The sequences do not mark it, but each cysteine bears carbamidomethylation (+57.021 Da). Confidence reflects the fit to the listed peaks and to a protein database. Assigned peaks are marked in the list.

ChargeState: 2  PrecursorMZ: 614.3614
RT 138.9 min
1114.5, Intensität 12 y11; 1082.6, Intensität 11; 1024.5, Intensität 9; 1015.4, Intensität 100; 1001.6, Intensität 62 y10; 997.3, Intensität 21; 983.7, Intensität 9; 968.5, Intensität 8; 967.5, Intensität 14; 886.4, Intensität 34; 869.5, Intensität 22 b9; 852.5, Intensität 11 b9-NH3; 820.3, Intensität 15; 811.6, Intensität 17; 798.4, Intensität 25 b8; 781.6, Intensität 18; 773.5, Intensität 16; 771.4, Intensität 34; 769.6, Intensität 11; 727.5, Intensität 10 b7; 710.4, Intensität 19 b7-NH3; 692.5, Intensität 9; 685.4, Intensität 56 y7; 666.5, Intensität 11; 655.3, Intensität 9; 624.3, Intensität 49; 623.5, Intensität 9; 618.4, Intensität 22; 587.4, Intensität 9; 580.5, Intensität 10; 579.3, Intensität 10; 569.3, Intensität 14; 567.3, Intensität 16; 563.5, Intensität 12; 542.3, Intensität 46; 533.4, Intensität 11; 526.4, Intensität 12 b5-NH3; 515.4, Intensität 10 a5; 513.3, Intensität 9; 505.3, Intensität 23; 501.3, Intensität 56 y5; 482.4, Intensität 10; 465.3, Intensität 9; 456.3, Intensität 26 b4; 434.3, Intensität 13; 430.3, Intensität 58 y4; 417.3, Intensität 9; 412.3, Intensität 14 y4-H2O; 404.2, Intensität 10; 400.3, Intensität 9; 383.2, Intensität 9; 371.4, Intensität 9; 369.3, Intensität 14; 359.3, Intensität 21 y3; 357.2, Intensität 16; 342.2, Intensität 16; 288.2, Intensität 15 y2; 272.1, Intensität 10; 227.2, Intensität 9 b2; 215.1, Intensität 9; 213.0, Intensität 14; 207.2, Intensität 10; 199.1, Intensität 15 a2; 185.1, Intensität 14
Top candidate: LLNDSALAAALR (secure, 98%)
Modified residues: none; Calculated mass: 1226.6983 Da; Mass error: +8.1 ppm; Intensity explained: 37%; Source protein: 1-alkyl-2-acetylglycerophosphocholine esterase (CGC20_15200, A0A3Q8IPQ3); Location: 441-452; Order taken from the database: N3-D4, A6-L7, L11-R12

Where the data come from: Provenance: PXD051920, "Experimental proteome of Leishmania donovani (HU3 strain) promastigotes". The biological source of the sample is Leishmania donovani. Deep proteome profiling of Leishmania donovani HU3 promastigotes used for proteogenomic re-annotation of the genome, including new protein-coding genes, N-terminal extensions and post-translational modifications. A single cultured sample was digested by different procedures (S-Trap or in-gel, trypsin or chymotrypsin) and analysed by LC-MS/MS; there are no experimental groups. Recorded for this sample: strain: HU3; material: promastigote cells; time: mid-logarithmic growth phase; medium: RPMI with 10% fetal bovine serum and hemin. The proteins were cleaved with trypsin. Note that the instrument was LTQ Orbitrap Velos. Low-resolution MS/MS; allow 0.5 m/z on fragment masses.